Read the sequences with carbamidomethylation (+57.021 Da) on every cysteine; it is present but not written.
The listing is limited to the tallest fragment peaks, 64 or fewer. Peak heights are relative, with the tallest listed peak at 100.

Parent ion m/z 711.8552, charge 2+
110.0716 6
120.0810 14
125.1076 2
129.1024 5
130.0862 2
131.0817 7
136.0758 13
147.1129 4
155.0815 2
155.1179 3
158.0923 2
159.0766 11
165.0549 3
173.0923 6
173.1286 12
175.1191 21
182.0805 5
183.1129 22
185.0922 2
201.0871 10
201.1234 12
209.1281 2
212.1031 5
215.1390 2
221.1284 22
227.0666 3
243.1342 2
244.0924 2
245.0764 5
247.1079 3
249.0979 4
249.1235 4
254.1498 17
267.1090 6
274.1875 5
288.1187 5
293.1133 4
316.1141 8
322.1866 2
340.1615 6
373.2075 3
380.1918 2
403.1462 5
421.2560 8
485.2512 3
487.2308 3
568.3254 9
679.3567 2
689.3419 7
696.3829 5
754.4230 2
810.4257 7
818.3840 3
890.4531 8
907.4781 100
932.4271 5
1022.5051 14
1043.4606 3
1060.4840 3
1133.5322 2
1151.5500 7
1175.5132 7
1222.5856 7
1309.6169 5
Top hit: LSAEDPNQFFVR
Certainty: 0.99
Mods: none; Elemental formula: C64H95N17O20; Calculated mass: 1421.6939 Da; Explained intensity: 71%; Cleavages seen: 11 of 11; Measured neutral mass: 1421.696 Da; Termini: one end was not made by the enzyme
Matched peaks:
120.0810 → imm(F)
131.0817 → int(SA-CO)
158.0923 → y1-NH3
159.0766 → int(SA)
173.0923 → int(AE-CO)
173.1286 → a2
175.1191 → y1
183.1129 → b2-H2O
201.0871 → int(AE)
201.1234 → b2
212.1031 → int(PN)
227.0666 → int(ED-H2O)
245.0764 → int(ED)
254.1498 → b3-H2O
274.1875 → y2
288.1187 → int(SAE)
316.1141 → int(AED)
340.1615 → int(PNQ)
403.1462 → int(SAED)
421.2560 → y3
487.2308 → int(PNQF)
568.3254 → y4
679.3567 → y5-NH3
696.3829 → y5
810.4257 → y6
890.4531 → y7-NH3
907.4781 → y7
1022.5051 → y8
1133.5322 → y9-H2O
1151.5500 → y9
1222.5856 → y10
1309.6169 → y11

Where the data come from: The study's record names Spodoptera frugiperda and Trichoplusia ni. Experimental condition: strain: Sf21; material: cells; extract: tryptic peptides, high pH reversed-phase prefractionated; method: MaxQuant Andromeda peak list, HCD FTMS. Digest: trypsin. Peaks come from MaxQuant's processed lists, in which most multiply charged fragments are given as 1+.